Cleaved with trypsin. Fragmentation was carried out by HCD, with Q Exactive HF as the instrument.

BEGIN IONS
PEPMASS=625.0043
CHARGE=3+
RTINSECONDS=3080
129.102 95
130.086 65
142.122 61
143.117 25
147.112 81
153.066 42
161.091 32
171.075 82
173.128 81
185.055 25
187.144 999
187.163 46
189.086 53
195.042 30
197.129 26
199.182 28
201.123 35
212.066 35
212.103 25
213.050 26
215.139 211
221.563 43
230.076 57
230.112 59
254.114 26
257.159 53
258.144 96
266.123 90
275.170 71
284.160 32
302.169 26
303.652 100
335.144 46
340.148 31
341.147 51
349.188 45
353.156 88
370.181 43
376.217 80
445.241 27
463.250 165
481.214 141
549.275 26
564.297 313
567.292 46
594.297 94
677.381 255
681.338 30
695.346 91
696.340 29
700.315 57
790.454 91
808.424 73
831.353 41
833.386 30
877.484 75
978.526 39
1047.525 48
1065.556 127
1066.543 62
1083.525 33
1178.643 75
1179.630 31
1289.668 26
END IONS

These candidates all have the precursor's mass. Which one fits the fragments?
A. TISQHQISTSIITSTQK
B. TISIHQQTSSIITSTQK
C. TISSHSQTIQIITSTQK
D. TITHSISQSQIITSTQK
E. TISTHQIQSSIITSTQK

TISQHQISTSIITSTQK (A). The number of matched b and y ions is 15 for A, 12 for B, 10 for C, 9 for D and 11 for E.

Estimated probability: 99%
Assignments: 187.144 -> a2; 564.297 -> y5; 677.381 -> y6; 215.139 -> b2; 463.250 -> y4; 481.214 -> internal SQHQ; 1065.556 -> y10; 258.144 -> y2-NH3; 129.102 -> y1-H2O; 695.346 -> b6; 790.454 -> y7; 266.123 -> internal QH; 353.156 -> internal SQH; 171.075 -> internal ST-H2O; 173.128 -> internal IS-CO; 147.112 -> y1; 376.217 -> y3; 1178.643 -> y11; 877.484 -> y8; 808.424 -> b7; 275.170 -> y2; 130.086 -> y1-NH3; 230.112 -> internal TQ; 189.086 -> internal ST; 257.159 -> y2-H2O; 567.292 -> b5; 335.144 -> internal SQH-H2O; 978.526 -> y9; 201.123 -> internal IS; 1083.525 -> b10; 284.160 -> b3-H2O; 161.091 -> internal ST-CO; 445.241 -> y4-H2O; 549.275 -> b5-H2O; 1289.668 -> y12-NH3; 197.129 -> b2-H2O; 302.169 -> b3; 212.103 -> internal TQ-H2O